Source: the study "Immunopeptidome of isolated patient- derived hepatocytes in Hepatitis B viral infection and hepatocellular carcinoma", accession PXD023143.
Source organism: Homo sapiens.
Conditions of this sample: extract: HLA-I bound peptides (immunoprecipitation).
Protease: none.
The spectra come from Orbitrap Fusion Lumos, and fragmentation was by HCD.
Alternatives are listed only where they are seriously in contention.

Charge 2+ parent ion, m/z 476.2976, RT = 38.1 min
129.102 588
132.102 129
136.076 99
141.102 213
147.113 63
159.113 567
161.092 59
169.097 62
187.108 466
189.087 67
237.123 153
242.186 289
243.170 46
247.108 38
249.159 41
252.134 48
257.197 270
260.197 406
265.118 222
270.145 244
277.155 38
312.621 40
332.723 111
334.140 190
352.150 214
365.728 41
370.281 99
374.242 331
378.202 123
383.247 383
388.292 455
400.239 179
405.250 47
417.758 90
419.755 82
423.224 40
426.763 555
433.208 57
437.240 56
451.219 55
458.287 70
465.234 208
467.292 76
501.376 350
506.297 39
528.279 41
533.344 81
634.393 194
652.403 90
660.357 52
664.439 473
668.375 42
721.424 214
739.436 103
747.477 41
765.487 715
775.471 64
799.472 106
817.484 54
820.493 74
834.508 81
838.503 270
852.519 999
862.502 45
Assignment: VSTYIKKI
Match confidence: 0.99
Chemical formula: C45H78N10O12; Calculated monoisotopic mass: 950.5801 Da; Mass error: +0.6 ppm; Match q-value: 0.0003; Precursor neutral mass: 950.581 Da
Peak labels:
129.102 588 = unassigned
132.102 129 = y1
136.076 99 = immonium Y
141.102 213 = unassigned
147.113 63 = unassigned
159.113 567 = a2
161.092 59 = int. ST-CO
169.097 62 = b2-H2O
187.108 466 = b2
189.087 67 = int. ST
237.123 153 = int. TY-CO
242.186 289 = y2-H2O
243.170 46 = y2-NH3
247.108 38 = int. TY-H2O
249.159 41 = int. YI-CO
252.134 48 = unassigned
257.197 270 = int. KK
260.197 406 = y2
265.118 222 = int. TY
270.145 244 = b3-H2O
277.155 38 = int. YI
312.621 40 = unassigned
332.723 111 = y5^2
334.140 190 = int. STY-H2O
352.150 214 = int. STY
365.728 41 = unassigned
370.281 99 = y3-H2O
374.242 331 = y6-H2O^2
378.202 123 = int. TYI
383.247 383 = y6^2
388.292 455 = y3
400.239 179 = unassigned
405.250 47 = int. YIK
417.758 90 = y7-H2O^2
419.755 82 = unassigned
423.224 40 = a4
426.763 555 = y7^2
433.208 57 = b4-H2O
437.240 56 = unassigned
451.219 55 = b4
458.287 70 = unassigned
465.234 208 = int. STYI
467.292 76 = precursor-H2O^2
501.376 350 = y4
506.297 39 = int. TYIK
528.279 41 = unassigned
533.344 81 = int. YIKK
634.393 194 = unassigned
652.403 90 = unassigned
660.357 52 = unassigned
664.439 473 = y5
668.375 42 = unassigned
721.424 214 = unassigned
739.436 103 = unassigned
747.477 41 = y6-H2O
765.487 715 = y6
775.471 64 = unassigned
799.472 106 = unassigned
817.484 54 = unassigned
820.493 74 = b7
834.508 81 = y7-H2O
838.503 270 = unassigned
852.519 999 = y7
862.502 45 = unassigned